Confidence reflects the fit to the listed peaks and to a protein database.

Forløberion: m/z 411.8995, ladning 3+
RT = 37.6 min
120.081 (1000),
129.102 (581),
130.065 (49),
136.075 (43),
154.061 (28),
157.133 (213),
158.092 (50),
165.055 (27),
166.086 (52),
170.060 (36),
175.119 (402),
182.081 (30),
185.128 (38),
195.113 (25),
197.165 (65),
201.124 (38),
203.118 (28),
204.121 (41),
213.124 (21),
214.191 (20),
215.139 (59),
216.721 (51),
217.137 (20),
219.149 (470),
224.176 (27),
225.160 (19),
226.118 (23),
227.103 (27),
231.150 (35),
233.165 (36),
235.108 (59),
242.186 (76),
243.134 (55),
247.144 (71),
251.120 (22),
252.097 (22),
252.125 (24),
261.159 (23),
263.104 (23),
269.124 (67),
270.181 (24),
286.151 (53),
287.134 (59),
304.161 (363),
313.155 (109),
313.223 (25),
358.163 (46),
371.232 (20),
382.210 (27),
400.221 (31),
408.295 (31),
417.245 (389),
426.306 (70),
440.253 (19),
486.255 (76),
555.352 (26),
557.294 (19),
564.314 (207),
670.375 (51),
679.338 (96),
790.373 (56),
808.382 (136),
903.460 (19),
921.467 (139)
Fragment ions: 120.081 = F immonium, 157.133 = a_2, 158.092 = y_1-NH3, 175.119 = y_1, 185.128 = b_2, 214.191 = int LK-CO, 215.139 = int IE-CO, 233.165 = int FL-CO, 235.108 = int DF-CO, 242.186 = int LK, 243.134 = int IE, 261.159 = int FL, 263.104 = int DF, 286.151 = y_2-H2O, 287.134 = y_2-NH3, 304.161 = y_2, 313.223 = b_3, 358.163 = int IED, 371.232 = int KIE, 400.221 = y_3-NH3, 408.295 = b_4-H2O, 417.245 = y_3, 426.306 = b_4, 486.255 = int KIED, 555.352 = b_5, 564.314 = y_4, 670.375 = b_6, 679.338 = y_5, 790.373 = y_6-H2O, 808.382 = y_6, 903.460 = y_7-H2O, 921.467 = y_7
Leading candidate: ALKIEDFLER (near certain)
Elemental formula: C56H92N14O17
Calculated mass: 1232.6765 Da
Error: +0.1 ppm
Cleavages seen: 8 of 9
Protein: 40S ribosomal protein (AA0117_g11845, A0A177E3R1)
Position in protein: 96-105
Measured neutral mass: 1232.677 Da
Termini: one end was not made by the enzyme
Order not fixed by the main ion series: A1-L2

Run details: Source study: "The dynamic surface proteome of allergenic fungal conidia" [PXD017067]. Recorded for this sample: organism: Alternaria alternata; material: resting conidia. Proteins were digested with trypsin. For these measurements the instrument was Q Exactive.